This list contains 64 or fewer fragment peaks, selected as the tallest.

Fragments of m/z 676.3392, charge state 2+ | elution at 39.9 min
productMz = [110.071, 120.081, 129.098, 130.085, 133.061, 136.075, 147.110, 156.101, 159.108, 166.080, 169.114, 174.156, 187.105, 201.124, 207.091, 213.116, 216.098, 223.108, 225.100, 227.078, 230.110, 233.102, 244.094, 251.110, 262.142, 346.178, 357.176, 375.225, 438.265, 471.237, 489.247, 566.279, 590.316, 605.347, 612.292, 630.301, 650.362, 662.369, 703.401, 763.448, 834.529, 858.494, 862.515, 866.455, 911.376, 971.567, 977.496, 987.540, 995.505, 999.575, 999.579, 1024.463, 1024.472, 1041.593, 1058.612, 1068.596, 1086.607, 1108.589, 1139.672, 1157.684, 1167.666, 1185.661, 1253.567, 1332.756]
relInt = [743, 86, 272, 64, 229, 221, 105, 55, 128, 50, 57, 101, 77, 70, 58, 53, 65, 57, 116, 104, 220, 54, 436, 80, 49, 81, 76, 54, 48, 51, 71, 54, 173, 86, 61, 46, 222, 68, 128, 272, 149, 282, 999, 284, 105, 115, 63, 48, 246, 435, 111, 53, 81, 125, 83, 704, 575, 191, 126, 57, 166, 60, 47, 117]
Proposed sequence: DQLEYLSQIDK [almost certain]
Modifications: none
Precursor error: -2.1 ppm
Explained intensity: 22%
Backbone bonds with an ion: 8 of 10
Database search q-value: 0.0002
Order not fixed by the main ion series: D1-Q2, S7-Q8
Ions assigned:
y(1)-NH3+ 130.085
immonium Y 136.075
y(1)+ 147.110
a(2)+ 216.098
b(2)+ 244.094
y(2)+ 262.142
b(3)+ 357.176
y(3)+ 375.225
y(8)-H2O++ 489.247
y(5)+ 590.316
y(6)+ 703.401
y(7)+ 866.455
y(8)-H2O+ 977.496
y(8)+ 995.505
y(9)+ 1108.589

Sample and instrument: The digesting enzyme was trypsin.